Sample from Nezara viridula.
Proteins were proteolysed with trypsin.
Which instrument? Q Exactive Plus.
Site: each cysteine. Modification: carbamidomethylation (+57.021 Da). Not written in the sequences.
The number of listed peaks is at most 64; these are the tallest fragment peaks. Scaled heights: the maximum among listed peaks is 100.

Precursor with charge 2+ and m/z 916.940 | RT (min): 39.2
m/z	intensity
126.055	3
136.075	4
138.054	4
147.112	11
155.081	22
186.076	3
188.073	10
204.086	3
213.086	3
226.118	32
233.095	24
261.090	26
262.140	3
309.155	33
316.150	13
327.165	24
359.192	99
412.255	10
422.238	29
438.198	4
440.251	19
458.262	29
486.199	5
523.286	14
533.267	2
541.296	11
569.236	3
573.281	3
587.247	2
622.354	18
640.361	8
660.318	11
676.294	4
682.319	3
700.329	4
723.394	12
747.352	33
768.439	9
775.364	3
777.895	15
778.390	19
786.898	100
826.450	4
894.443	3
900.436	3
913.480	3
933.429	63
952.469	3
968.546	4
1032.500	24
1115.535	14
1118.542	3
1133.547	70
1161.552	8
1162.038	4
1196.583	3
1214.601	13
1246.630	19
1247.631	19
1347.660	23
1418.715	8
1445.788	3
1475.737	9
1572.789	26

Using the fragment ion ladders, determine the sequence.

In neutral form, the 2+ precursor at m/z 916.940 has a mass of 1831.865 Da.

From a start of water plus a proton (19.018), the y ions read from the C-terminal end:
y1 147.112: +128.094 = K
y2 262.140: +115.028 = D
y3 359.192: +97.052 = P
y4 458.262: +99.070 = V
y5 573.281: +115.019 = D
y6 660.318: +87.037 = S
y7 747.352: +87.034 = S
y8 933.429: +186.077 = W
y9 1032.500: +99.071 = V
y10 1133.547: +101.047 = T
y11 1246.630: +113.083 = L/I
y13 1418.715: +172.085 = tentatively A + T, order unknown
y14 1475.737: +57.022 = G
y15 1572.789: +97.052 = P
From the last y ion to the intact peptide (MH+): 260.08 = tentatively E + M, order unknown

Reading the b ions from the N-terminus, with a proton (1.007) as the start:
b2 261.090: +260.083 = tentatively E + M, order unknown
b(n) 486.199: +225.109 = tentatively P + Q, order unknown
b(n) 587.247: +101.048 = T
b(n) 700.329: +113.082 = L/I

b 486.199 plus y 1418.715 differs from the neutral mass plus two protons by 71.03 = A

Sequence with mass gaps: {260.083}PGATLTVWSSDVPDK. Read L as L or I.

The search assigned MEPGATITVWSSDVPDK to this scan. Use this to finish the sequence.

260.083 = ME (calculated 260.083)
Calculated mass 1831.866 Da; observed 1831.865 Da.

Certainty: almost certain, 99%
Assigned peaks: 786.898 y15^2; 359.192 y3; 1133.547 y10; 933.429 y8; 747.352 y7; 226.118 internal PGA; 458.262 y4; 261.090 b2; 1572.789 y15; 327.165 internal PGAT; 1032.500 y9; 233.095 a2; 155.081 internal PG; 440.251 y4-18; 778.390 y15-17^2; 1247.631 y11+i; 1246.630 y11; 777.895 y15-18^2; 1115.535 y10-18; 147.112 y1; 541.296 internal PGATIT; 660.318 y6; 1475.737 y14; 1418.715 y13; 486.199 b5; 700.329 b7; 573.281 y5; 682.319 b7-18; 262.140 y2; 213.086 internal PD; 569.236 b6-18; 587.247 b6